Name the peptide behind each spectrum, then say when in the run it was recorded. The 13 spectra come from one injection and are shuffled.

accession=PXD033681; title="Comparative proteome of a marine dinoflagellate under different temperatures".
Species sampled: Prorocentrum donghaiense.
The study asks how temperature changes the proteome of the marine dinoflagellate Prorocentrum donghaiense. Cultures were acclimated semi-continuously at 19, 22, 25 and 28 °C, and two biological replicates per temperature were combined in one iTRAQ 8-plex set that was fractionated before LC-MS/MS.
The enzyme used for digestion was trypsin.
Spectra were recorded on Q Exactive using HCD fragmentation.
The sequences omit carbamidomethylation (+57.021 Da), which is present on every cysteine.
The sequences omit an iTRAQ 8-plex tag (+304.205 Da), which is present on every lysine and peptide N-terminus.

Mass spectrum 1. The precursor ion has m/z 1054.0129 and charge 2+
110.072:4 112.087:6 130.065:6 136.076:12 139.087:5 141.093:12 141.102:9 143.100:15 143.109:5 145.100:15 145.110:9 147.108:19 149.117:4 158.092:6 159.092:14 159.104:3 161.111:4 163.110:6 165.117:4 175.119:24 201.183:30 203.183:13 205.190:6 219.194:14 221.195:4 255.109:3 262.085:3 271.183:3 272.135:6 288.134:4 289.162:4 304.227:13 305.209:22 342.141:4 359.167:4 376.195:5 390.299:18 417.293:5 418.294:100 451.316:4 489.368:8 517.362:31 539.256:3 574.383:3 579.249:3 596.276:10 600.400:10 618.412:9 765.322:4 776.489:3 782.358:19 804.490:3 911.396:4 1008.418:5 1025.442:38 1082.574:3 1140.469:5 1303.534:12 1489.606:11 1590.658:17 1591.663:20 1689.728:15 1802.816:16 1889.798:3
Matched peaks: 418.29 b1, 1025.44 y8, 517.36 b2, 175.12 y1, 1591.66 y12 M+1, 782.36 y6, 390.30 a1, 1590.66 y12, 1689.73 y13, 159.09 W immonium, 1303.53 y10, 136.08 Y immonium, 1489.61 y11, 600.40 b3-H2O, 596.28 y5, 618.41 b3, 489.37 a2, 112.09 R-NH3 immonium, 158.09 y1-NH3, 272.14 y2-NH3, 376.20 y3, 1140.47 y9, 1008.42 y8-NH3, 289.16 y2, 359.17 y3-NH3, 911.40 y7, 288.13 internal-TW, 539.26 y4, 804.49 b4, 1082.57 b6, 579.25 y5-NH3
Rank 1: LVTWYDNEWGYSNR, 99%
RT (min): 56.7

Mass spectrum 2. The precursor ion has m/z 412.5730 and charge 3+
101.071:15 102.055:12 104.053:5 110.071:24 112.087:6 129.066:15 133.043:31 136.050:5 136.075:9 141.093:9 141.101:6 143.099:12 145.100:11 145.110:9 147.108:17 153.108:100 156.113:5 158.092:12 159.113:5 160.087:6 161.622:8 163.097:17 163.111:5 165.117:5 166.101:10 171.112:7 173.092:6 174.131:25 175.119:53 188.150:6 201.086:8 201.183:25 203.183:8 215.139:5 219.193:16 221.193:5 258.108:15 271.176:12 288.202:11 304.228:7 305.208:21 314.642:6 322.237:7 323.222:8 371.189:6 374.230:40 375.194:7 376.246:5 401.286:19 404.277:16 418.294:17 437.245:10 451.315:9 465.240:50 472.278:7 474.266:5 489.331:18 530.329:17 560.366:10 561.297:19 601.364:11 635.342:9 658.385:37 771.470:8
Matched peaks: 175.12 y1, 465.24 b1, 658.39 y6, 133.04 C(cam) immonium, 401.29 y3, 530.33 y4, 258.11 internal-GAE, 158.09 y1-NH3, 102.06 E immonium, 271.18 y2-NH3, 601.36 y5, 288.20 y2, 437.25 a1, 635.34 b3, 771.47 y7, 371.19 internal-LGAE, 112.09 R-NH3 immonium
Rank 1: CLGAEILR, 99%
RT (min): 34.0

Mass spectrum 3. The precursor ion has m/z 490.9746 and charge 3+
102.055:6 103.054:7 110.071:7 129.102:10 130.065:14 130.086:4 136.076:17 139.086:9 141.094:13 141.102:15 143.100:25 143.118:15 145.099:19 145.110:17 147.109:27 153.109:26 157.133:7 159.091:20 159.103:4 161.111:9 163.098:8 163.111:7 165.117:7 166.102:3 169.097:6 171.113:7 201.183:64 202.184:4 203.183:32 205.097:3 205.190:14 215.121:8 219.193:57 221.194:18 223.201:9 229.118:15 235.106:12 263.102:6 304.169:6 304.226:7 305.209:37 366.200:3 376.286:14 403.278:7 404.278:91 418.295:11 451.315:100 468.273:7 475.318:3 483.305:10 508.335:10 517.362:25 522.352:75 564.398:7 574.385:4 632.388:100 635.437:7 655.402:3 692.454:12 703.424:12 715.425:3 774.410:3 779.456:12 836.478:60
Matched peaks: 632.39 b3, 451.32 y1, 404.28 b1, 522.35 y2, 836.48 b5, 305.21 whole tag, 517.36 b2, 229.12 internal-ID, 143.12 internal-GI-CO, 376.29 a1, 779.46 b4, 692.45 y4, 235.11 internal-DF-CO, 635.44 y3, 171.11 internal-GI, 263.10 internal-DF, 205.10 internal-FG
Rank 1: VIDFGIAK, 90%; LVDFGLAK, 10%
RT (min): 48.1

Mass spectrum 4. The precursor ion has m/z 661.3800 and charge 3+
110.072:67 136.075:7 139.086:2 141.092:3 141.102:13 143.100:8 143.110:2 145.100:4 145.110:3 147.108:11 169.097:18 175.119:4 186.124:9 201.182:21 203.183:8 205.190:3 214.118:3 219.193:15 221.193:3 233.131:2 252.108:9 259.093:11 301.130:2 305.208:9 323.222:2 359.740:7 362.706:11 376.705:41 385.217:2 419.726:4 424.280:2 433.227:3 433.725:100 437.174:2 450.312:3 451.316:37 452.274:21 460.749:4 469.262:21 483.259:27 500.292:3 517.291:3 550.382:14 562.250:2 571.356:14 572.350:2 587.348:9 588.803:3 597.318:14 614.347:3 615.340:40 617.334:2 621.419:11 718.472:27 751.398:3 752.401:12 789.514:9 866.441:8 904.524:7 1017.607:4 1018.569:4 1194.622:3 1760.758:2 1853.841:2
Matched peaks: 433.73 b4^2+, 110.07 H immonium, 376.71 b3^2+, 615.34 b2, 451.32 y1, 718.47 y4, 452.27 b1, 169.10 internal-PA, 550.38 y2, 141.10 internal-PA-CO, 752.40 b3, 621.42 y3, 587.35 a2, 252.11 internal-HN, 305.21 whole tag, 866.44 b4, 359.74 y4^2+, 136.08 Y immonium, 424.28 a1
Rank 1: FYHNIIDGPAVK, 99%
RT (min): 36.2

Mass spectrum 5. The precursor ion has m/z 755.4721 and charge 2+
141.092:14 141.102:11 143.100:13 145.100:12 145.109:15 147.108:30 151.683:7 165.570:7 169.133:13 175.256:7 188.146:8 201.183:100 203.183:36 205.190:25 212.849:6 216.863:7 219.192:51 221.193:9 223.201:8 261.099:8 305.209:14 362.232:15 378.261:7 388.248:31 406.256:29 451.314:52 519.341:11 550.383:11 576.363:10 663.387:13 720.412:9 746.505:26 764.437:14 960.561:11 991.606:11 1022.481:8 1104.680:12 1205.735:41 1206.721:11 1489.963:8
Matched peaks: 451.31 y1, 406.26 b1, 746.51 y4, 305.21 whole tag, 764.44 b5, 663.39 b4, 1104.68 y8, 991.61 y7, 519.34 b2, 960.56 b7, 550.38 y2, 576.36 b3, 378.26 a1
Rank 1: TIGSTPVVK, 99%
RT (min): 18.6

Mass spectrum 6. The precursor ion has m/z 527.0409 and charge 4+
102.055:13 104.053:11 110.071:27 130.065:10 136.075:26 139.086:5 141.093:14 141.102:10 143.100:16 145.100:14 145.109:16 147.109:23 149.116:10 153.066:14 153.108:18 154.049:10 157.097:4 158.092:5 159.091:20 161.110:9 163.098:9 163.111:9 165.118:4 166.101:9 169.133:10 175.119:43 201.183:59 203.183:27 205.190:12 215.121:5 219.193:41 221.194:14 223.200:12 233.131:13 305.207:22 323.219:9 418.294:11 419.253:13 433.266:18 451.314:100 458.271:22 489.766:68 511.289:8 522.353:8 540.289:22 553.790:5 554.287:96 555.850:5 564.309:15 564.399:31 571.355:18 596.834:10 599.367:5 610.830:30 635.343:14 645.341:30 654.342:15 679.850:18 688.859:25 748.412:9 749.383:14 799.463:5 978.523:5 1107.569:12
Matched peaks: 451.31 y1, 554.29 b7^2+, 489.77 b6^2+, 564.40 y2, 610.83 b8^2+, 645.34 b9-H2O^2+, 688.86 b10-H2O^2+, 654.34 b9^2+, 564.31 y7^2+, 102.06 E immonium, 1107.57 b7, 104.05 M immonium, 978.52 b6
Rank 1: ARPFSDELSSM(ox)IK, 95%
Probably co-isolated: GAMAM(ox)EVIPVSR/3 at m/z 527.62, with 175.12 y1, 433.27 b2, 458.27 y4, 571.36 y5, 635.34 b4, 799.46 y7
RT (min): 32.4

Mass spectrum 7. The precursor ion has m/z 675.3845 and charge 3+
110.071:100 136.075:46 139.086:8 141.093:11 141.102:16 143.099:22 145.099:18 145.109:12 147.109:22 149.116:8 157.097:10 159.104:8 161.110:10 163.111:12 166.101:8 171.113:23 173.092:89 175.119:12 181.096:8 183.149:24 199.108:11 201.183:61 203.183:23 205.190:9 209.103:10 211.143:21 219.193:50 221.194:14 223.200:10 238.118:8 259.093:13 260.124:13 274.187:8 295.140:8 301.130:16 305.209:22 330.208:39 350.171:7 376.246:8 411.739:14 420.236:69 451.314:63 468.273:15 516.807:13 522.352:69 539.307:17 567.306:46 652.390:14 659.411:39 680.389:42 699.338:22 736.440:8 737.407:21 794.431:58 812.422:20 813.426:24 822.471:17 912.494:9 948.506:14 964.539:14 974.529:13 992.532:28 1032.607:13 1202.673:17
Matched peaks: 110.07 H immonium, 522.35 y2, 420.24 b1, 451.31 y1, 794.43 b5, 136.08 Y immonium, 567.31 b2, 680.39 b3, 330.21 y3^2+, 659.41 y3, 992.53 b7, 183.15 internal-PL-CO, 171.11 internal-IG, 305.21 whole tag, 211.14 internal-PL, 737.41 b4, 822.47 y4, 1202.67 b9, 539.31 a2, 301.13 internal-YH, 652.39 a3, 964.54 a7, 411.74 y4^2+, 1032.61 y6, 516.81 y6^2+, 199.11 internal-PT, 209.10 internal-HA, 181.10 internal-PT-H2O
Rank 1: DFIGGPTPLYHAK, 99%
RT (min): 36.3

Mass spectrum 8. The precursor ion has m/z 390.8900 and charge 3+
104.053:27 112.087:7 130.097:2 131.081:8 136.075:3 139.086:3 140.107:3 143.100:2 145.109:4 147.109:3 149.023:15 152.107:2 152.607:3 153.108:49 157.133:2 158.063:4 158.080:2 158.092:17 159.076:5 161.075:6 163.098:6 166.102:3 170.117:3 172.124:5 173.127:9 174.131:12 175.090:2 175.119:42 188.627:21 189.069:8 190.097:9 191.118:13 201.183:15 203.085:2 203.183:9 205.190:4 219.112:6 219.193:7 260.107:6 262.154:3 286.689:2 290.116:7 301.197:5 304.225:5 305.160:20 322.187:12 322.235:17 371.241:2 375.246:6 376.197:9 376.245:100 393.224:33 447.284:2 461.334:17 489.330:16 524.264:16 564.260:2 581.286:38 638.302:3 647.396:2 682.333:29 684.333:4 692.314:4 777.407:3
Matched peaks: 376.25 b1, 175.12 y1, 581.29 y4, 682.33 y5, 158.09 y1-NH3, 461.33 a2, 524.26 y3, 489.33 b2, 131.08 internal-TG-CO, 112.09 R-NH3 immonium, 159.08 internal-TG, 136.08 Y immonium, 777.41 y6-H2O, 564.26 y4-NH3, 647.40 b4
Rank 1: AITGYWR, 98%
RT (min): 32.3

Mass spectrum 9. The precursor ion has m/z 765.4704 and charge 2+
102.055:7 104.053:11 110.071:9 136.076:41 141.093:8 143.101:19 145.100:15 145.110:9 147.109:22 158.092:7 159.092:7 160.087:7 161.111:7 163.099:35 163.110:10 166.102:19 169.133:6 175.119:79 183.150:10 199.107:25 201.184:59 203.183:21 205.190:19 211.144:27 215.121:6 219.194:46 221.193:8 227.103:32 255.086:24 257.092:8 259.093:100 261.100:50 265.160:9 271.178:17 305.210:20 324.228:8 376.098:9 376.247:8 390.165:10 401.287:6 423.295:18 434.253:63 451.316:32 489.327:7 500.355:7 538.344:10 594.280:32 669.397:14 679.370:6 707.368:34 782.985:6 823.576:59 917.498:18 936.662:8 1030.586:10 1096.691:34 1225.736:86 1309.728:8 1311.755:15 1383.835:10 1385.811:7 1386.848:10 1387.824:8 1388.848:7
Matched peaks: 175.12 y1, 434.25 b1, 823.58 y7, 707.37 b3, 1096.69 y9, 594.28 b2, 305.21 whole tag, 917.50 b5, 423.30 internal-PLIV, 271.18 y2-NH3, 1030.59 b6, 324.23 internal-LPL, 936.66 y8, 158.09 y1-NH3, 102.06 E immonium, 500.36 y4, 401.29 y3, 679.37 a3
Rank 1: ECLPLIVLLR, 99%
RT (min): 57.8

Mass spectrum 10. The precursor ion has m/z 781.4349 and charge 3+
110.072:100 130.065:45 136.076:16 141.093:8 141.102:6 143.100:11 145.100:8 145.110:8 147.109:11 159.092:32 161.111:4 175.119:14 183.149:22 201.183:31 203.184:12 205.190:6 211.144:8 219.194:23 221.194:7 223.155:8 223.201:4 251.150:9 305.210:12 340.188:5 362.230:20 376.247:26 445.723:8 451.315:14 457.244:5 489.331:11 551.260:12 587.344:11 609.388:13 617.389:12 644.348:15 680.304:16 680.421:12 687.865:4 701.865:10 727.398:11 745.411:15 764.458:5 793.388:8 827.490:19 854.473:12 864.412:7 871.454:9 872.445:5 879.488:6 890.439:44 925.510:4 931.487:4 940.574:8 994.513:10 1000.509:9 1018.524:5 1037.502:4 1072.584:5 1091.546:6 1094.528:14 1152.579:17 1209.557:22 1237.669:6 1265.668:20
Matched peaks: 110.07 H immonium, 376.25 b1, 1265.67 b9, 827.49 y5, 1152.58 b8, 451.32 y1, 609.39 y3, 617.39 b3, 680.42 y4, 305.21 whole tag, 489.33 b2, 587.34 y8-NH3^2+, 701.87 b10^2+, 994.51 b6, 940.57 y6, 1237.67 a9, 879.49 b5, 764.46 b4
Rank 1: ALQFDDTGLHLFAGTK, 99%
RT (min): 55.3

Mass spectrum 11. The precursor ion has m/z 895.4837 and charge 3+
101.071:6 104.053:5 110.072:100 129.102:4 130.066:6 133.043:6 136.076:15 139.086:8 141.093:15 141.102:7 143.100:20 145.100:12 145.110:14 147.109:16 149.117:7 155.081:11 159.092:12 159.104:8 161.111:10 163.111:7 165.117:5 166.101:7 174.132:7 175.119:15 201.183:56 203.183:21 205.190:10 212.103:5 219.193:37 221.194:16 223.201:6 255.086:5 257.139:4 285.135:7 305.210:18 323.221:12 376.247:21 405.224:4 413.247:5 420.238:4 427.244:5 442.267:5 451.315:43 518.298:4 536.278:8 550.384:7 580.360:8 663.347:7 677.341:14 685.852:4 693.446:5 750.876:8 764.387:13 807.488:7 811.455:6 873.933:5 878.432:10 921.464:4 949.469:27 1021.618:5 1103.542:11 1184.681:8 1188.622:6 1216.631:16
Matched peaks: 110.07 H immonium, 451.32 y1, 949.47 b7, 376.25 b1, 305.21 whole tag, 1216.63 b10, 136.08 Y immonium, 677.34 b11^2+, 764.39 b4, 155.08 internal-PG, 1103.54 b9, 878.43 b6, 750.88 b12^2+, 580.36 y2, 1184.68 y7, 536.28 b2, 807.49 y4, 285.14 internal-HF, 133.04 C(cam) immonium, 811.46 y11-NH3^2+, 693.45 y3, 442.27 internal-TLNL, 1021.62 y6, 873.93 b14-H2O^2+, 405.22 internal-PGLH, 257.14 internal-HF-CO
Rank 1: ACLDGGAPGLHFYTLNLEK, 99%
RT (min): 54.8

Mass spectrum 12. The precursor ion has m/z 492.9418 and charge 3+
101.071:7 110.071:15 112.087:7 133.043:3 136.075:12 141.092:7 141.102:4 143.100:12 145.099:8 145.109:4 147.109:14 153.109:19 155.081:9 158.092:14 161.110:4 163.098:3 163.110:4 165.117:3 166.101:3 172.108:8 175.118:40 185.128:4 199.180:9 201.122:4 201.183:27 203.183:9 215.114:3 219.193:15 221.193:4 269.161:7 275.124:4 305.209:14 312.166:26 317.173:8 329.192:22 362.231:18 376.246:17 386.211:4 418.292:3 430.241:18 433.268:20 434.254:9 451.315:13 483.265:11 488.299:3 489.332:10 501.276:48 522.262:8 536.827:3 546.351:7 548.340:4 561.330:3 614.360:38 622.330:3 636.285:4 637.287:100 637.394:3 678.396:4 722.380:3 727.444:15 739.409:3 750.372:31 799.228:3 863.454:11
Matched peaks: 637.29 b3, 501.28 y5, 175.12 y1, 614.36 y6, 750.37 b4, 312.17 y3-NH3, 329.19 y3, 430.24 y4, 362.23 b1, 727.44 y7, 305.21 whole tag, 158.09 y1-NH3, 863.45 b5, 483.27 y5-H2O, 155.08 internal-PG, 522.26 b2, 112.09 R-NH3 immonium, 185.13 internal-IA, 133.04 C(cam) immonium, 215.11 y2-NH3, 722.38 a4
Rank 1: GCDILIATPGR, 99%
RT (min): 30.5

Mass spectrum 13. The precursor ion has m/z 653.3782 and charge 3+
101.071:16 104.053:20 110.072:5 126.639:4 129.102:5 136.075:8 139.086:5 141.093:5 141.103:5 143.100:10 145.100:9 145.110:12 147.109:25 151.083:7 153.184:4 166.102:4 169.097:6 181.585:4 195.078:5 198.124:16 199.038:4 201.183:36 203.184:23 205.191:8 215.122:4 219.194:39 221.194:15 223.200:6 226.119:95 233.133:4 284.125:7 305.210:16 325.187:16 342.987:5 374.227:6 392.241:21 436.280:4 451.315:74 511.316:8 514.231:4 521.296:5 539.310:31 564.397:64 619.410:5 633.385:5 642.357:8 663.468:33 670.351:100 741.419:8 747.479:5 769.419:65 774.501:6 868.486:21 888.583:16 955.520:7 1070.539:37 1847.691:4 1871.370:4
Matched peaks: 670.35 b3, 226.12 internal-PQ, 451.32 y1, 769.42 b4, 564.40 y2, 1070.54 b7, 663.47 y3, 539.31 b2, 392.24 b1, 868.49 b5, 104.05 M immonium, 305.21 whole tag, 325.19 internal-PQV, 888.58 y5, 101.07 Q immonium, 198.12 internal-PQ-CO, 642.36 a3, 511.32 a2, 741.42 a4, 955.52 b6, 774.50 y4-NH3, 521.30 b2-H2O, 436.28 y5-NH3^2+
Rank 1: SFMVVSDPQVLK, 99%
RT (min): 48.3